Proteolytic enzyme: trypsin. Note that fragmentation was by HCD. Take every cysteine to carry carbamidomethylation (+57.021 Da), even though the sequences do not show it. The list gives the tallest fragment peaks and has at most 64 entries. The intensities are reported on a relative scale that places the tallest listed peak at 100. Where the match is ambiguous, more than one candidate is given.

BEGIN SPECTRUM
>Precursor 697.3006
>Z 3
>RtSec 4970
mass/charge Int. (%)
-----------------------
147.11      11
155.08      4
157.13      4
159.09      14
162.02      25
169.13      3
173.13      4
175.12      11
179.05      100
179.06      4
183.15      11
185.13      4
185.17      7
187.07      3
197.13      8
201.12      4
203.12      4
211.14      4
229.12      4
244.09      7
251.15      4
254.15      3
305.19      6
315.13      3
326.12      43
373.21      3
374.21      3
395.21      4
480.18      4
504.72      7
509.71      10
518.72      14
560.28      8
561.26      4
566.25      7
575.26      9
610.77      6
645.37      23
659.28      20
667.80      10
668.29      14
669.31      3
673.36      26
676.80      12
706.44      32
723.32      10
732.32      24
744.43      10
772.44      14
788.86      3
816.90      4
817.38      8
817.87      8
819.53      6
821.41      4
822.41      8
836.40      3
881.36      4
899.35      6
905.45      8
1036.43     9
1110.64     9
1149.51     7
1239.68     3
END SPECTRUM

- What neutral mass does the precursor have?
  (m/z − 1.00728) × 3 = 2088.880 Da.

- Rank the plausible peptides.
  - EGSSHSWQHIADQIGMFC (prob. 99%)

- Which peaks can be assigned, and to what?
  m/z 157.13: internal IA-CO
m/z 159.09: immonium W
m/z 179.05: y1
m/z 185.13: internal IA
m/z 187.07: b2
m/z 244.09: internal DQ
m/z 251.15: internal HI
m/z 315.13: internal ADQ
m/z 326.12: y2
m/z 480.18: b5-H2O
m/z 509.71: b9-H2O(2+)
m/z 518.72: b9(2+)
m/z 566.25: b10-H2O(2+)
m/z 575.26: b10(2+)
m/z 610.77: b11(2+)
m/z 659.28: b12-H2O(2+)
m/z 668.29: b12(2+)
m/z 723.32: b13-H2O(2+)
m/z 732.32: b13(2+)
m/z 788.86: b14(2+)
m/z 817.38: b15(2+)
m/z 881.36: b8-H2O
m/z 899.35: b8
m/z 1036.43: b9
m/z 1149.51: b10

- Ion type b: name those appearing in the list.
  b2, b8, b9, b10, b11, b12, b13, b14 and b15.

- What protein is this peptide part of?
  Aspartate aminotransferase, mitochondrial (GOT2, P08907), residues 336 to 353 (not unique: other genes encoding it, 1).

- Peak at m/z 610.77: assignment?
  Peak at m/z 610.77, assigned b11(2+): the first 11 residues (EGSSHSWQHIA), charge 2+.

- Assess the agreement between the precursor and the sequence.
  Taking 697.3000 as the calculated m/z, the error equals +0.8 ppm.